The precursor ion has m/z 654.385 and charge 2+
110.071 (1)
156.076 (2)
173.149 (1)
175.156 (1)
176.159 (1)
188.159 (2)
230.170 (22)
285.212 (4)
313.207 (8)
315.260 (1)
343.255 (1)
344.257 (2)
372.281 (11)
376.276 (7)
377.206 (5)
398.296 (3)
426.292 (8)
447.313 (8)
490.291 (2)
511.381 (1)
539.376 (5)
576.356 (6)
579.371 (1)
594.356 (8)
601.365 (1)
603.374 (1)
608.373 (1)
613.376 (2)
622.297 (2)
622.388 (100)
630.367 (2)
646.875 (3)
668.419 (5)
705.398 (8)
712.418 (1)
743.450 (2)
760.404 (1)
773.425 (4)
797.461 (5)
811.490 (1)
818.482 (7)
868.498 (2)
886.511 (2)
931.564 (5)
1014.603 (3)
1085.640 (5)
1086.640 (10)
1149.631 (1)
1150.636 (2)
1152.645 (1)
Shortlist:
- (tmt)-M(ox)IIEEAK(tmt), probability 0.75
- (tmt)-M(ox)LLEEAK(tmt), probability 0.25
What each peak is (first sequence): 622.388 is p-64(2+), 230.170 is intact tag, 447.313 is y2, 705.398 is y4, 426.292 is b2-64, 376.276 is y1, 818.482 is y5, 576.356 is y3, 668.419 is b4-64, 797.461 is b5-64, 539.376 is b3-64, 377.206 is b1, 931.564 is y6, 868.498 is b6-64, 490.291 is b2, 603.374 is b3

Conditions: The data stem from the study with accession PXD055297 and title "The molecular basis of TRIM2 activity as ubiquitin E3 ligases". The study's record names Homo sapiens and Mus musculus. The digestion used trypsin. The fragmentation method was HCD.